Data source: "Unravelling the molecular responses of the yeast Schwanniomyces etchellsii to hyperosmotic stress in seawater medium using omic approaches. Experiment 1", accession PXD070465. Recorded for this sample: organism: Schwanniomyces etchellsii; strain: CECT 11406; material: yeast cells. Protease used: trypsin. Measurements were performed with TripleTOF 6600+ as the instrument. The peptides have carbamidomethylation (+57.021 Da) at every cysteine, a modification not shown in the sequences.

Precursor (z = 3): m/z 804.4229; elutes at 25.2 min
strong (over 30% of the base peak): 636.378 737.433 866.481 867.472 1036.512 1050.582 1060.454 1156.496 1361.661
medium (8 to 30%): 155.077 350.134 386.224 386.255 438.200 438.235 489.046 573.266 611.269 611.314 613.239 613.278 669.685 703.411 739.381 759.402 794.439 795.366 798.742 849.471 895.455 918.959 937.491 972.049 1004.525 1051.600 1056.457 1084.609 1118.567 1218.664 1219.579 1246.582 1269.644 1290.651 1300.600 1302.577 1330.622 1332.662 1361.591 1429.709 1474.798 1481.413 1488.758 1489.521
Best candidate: LIGYTQSGQSPSAALAETPGPLPR (90%)
Calculated monoisotopic mass: 2410.2492 Da
Mass error: -1.0 ppm
Intensity explained: 30%
Bonds covered: 7 of 23
Residues whose order the peaks leave open: L1-S12, P19-R24
Marked peaks: 636.378 [y6+], 737.433 [y7+], 866.481 [y8+], 937.491 [y9+], 1050.582 [y10+], 1219.579 [b12+], 1290.651 [b13+], 1361.661 [b14+], 798.742 [parent-NH3+++]